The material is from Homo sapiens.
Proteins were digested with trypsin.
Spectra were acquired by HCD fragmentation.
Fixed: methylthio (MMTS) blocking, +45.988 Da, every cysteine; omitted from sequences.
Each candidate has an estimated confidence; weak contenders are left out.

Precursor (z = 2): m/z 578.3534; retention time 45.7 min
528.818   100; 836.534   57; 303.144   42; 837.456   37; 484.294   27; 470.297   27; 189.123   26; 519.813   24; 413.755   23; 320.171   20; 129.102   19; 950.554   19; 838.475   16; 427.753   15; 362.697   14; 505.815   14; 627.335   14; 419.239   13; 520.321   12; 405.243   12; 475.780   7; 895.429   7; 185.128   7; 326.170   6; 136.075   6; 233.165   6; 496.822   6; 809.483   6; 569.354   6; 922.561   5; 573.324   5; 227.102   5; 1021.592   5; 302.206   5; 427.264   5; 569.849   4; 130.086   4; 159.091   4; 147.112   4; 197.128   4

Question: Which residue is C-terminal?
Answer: Valine (V)

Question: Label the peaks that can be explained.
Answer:
| m/z | ion |
|---|---|
| 189.123 | y2+ +AV |
| 302.206 | y3+ +I |
| 836.534 | y8+ |
| 496.822 | y9++ +R |
| 320.171 | b2+ +YR |
| 573.324 | b4+ +PR |
| 427.753 | b7++ +API |
| 484.294 | b8++ +I |
| 519.813 | b9++ +A |
| 303.144 | b2-NH3+ |
| 627.335 | b5-NH3+ |
| 362.697 | b6-NH3++ |
| 419.239 | b7-NH3++ |
| 950.554 | b8-NH3+ |
| 475.780 | b8-NH3++ |
| 1021.592 | b9-NH3+ |
| 185.128 | IA internal |
| 136.075 | imm(Y) |

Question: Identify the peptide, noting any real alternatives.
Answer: YRPRAPIIAV (confident, 99%)

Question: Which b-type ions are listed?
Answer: b2, b4, b7, b8 and b9.

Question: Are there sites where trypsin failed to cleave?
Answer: 1 altogether: after R4.

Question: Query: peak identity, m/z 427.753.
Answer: mz=427.753; ion=b7++; description=the first 7 residues (YRPRAPI), charge 2+